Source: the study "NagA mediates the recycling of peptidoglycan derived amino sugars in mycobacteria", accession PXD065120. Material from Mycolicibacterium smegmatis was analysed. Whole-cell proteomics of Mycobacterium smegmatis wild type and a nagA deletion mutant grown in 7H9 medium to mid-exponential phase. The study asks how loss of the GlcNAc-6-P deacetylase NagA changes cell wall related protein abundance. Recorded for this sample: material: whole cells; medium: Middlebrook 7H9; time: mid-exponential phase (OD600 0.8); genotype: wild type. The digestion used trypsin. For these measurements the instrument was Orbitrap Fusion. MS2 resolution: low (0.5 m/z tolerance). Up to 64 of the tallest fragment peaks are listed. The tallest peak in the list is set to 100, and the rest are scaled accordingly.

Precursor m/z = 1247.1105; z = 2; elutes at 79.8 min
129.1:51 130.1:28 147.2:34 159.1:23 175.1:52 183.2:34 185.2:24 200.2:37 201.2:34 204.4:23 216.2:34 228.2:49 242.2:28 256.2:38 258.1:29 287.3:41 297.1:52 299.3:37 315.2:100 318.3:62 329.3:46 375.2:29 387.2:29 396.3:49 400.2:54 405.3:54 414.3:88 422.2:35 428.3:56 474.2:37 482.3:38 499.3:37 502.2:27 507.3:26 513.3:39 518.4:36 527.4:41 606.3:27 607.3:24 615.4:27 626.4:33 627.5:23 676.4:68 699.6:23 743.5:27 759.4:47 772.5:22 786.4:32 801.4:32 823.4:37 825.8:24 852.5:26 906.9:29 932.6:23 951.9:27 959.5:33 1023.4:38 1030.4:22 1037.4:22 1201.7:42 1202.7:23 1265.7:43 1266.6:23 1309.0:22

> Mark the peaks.
- 129.1: y(1)-H2O
- 147.2: y(1)
- 183.2: b(2)-H2O
- 204.4: y(2)
- 318.3: y(4)
- 329.3: b(4)
- 387.2: y(5)-H2O
- 405.3: y(5)
- 428.3: b(5)
- 518.4: y(6)
- 527.4: b(6)
- 626.4: b(7)
- 676.4: y(8)
- 823.4: y(9)
- 1023.4: y(11)
- 1265.7: y(15)
- 1266.6: y(15) isotope

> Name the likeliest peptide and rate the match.
ISAGVVVDDGSDIGGGASIM[Oxidation]GTLSGGGK
Confidence: 99%

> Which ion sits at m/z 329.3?
At m/z 329.3: b(4), corresponding to the first 4 residues (ISAG), charge 1+.

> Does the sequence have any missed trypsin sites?
Missed sites: 0.

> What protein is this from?
2,3,4,5-tetrahydropyridine-2,6-dicarboxylate N-succinyltransferase (dapD, A0R2G5), residues 199 to 226.